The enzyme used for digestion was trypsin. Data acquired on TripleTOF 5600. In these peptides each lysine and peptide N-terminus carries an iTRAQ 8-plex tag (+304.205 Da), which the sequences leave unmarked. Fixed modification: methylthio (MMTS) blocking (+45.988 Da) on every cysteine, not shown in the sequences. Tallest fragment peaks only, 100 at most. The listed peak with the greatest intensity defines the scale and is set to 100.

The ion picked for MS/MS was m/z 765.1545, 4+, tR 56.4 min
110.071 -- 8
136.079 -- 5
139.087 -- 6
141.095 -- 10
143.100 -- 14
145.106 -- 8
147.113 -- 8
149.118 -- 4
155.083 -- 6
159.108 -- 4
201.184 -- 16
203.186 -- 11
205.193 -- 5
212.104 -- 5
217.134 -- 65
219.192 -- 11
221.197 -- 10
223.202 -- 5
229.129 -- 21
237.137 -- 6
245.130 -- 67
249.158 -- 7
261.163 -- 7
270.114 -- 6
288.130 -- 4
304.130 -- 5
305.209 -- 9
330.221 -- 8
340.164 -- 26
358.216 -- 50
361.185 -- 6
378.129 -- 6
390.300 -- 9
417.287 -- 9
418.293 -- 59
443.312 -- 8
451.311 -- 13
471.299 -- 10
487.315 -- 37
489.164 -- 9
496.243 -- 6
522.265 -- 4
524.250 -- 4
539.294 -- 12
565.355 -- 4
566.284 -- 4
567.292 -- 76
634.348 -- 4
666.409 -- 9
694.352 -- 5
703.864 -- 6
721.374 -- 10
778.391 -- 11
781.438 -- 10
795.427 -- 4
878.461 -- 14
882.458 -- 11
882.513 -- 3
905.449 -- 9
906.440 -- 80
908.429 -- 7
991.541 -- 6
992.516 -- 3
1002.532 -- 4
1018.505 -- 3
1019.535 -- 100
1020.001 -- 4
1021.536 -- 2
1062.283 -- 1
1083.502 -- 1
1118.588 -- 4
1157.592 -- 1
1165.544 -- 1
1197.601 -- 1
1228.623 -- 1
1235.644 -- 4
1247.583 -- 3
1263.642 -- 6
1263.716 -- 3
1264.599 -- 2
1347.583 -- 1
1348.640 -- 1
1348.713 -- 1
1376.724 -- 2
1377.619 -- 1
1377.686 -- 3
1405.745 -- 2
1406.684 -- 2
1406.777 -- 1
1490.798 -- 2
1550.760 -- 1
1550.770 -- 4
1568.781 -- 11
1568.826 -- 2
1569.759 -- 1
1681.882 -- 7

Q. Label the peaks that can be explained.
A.
ion	m/z
y1	451.31
y2	565.36
y3	666.41
y4	781.44
y9	1348.71
y10	1405.75
y11	1568.78
y12	1681.88
b1	418.29
b2	567.29
b4	721.37
b5	778.39
b6	906.44
b7	1019.54
b9	1263.64
b10	1376.72
y6-NH3	1002.53
y10-H2O 2+	694.35
y11-H2O	1550.77
a1	390.30
a2	539.29
a7	991.54
internal PGG	212.10
internal PF-CO	217.13
internal VH	237.14
internal PF	245.13
internal PGGQ	340.16
internal LPFL	471.30
immonium H	110.07
immonium Y	136.08

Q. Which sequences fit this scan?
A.
1) LCPGGQLPFLLYGTEVHTDTNK (confidence 99%)

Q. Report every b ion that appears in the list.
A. b1, b2, b4, b5, b6, b7, b9 and b10.